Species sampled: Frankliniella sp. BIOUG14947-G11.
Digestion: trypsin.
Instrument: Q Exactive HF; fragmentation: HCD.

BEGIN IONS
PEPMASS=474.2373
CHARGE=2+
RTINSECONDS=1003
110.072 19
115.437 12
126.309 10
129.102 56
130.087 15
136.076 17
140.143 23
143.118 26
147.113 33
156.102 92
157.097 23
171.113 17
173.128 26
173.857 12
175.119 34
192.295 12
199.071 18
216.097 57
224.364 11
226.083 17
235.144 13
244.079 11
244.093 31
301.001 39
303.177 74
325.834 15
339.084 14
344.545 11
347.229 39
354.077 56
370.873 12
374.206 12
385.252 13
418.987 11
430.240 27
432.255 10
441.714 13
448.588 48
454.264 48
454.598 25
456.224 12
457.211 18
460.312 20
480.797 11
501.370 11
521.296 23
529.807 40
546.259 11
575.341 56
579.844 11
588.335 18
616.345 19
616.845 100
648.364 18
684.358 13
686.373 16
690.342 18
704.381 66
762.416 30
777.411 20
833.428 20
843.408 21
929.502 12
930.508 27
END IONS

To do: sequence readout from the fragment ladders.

The precursor ion (m/z 474.2373, charge 2+) has a neutral mass of 946.460 Da.

The y-ion series, read from the C-terminus, with a start of 19.018 (water plus a proton):
y1 147.113: +128.095 = K
y(n) 347.229: +200.116 = tentatively L/I + S, or T + V, order unknown
y(n) 460.312: +113.083 = L/I
y(n) 575.341: +115.029 = D
y(n) 704.381: +129.040 = E
y(n) 833.428: +129.047 = E
From the final y ion to the full peptide (MH+): 114.04 = N

What the steps support is NEEDL[gap 200.116]K; they leave the rest open. Read L as L or I.

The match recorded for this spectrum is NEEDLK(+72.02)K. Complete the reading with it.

K(+72.02) weighs 200.116, for the gap of 200.116.
Its calculated mass is 946.461 Da, and the precursor gives 946.460.

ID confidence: 0.90
Fragment ions: y1 at 147.113, y2 at 347.229, y3 at 460.312, y4 at 575.341, y5 at 704.381, y6 at 833.428, b2 at 244.093, y1-H2O at 129.102, y1-NH3 at 130.087, y5-H2O at 686.373, b2-H2O at 226.083, a2 at 216.097